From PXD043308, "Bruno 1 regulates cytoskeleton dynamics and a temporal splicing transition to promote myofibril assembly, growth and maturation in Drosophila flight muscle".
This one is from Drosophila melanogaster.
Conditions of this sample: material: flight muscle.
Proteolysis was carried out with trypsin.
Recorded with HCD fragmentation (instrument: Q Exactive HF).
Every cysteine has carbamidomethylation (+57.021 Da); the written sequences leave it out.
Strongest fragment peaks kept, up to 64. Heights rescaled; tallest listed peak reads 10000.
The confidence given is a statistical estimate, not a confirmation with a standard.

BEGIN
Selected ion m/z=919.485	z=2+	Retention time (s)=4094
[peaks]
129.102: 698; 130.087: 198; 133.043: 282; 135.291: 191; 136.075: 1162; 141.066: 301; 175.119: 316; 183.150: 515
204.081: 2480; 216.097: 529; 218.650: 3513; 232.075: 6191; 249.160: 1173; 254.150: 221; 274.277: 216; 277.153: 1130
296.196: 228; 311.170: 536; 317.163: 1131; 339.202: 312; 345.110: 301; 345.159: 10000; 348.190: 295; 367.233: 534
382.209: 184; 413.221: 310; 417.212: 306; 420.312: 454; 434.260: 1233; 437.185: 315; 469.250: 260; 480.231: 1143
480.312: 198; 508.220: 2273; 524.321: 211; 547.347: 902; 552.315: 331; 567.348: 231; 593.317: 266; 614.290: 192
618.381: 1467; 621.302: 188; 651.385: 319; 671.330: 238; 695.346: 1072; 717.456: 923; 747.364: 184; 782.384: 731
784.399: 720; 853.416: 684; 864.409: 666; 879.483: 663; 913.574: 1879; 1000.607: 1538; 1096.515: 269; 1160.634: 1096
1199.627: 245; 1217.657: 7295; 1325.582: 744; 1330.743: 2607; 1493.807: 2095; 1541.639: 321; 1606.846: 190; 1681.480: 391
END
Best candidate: CAIYIGCSPVVAISSLK, secure, 99%
Mods: only the fixed ones | Formula: C81H136N20O24S2 | Theoretical neutral mass: 1836.9478 Da | From protein: Protein hu-li tai shao (hts, Q02645) | Species: Drosophila melanogaster | Precursor neutral mass: 1836.955 Da
Annotation: 434.260 is y4, 547.347 is y5, 618.381 is y6, 717.456 is y7, 913.574 is y9, 1000.607 is y10, 1160.634 is y11, 1217.657 is y12, 1330.743 is y13, 1493.807 is y14, 232.075 is b2, 345.159 is b3, 508.220 is b4, 621.302 is b5, 129.102 is y1-18, 130.087 is y1-17, 133.043 is a1, 204.081 is a2, 317.163 is a3, 480.231 is a4, 249.160 is int(IY-28), 277.153 is int(IY), 296.196 is int(PVV), 348.190 is int(AIY), 367.233 is int(PVVA), 567.348 is int(PVVAIS), 136.075 is Y immonium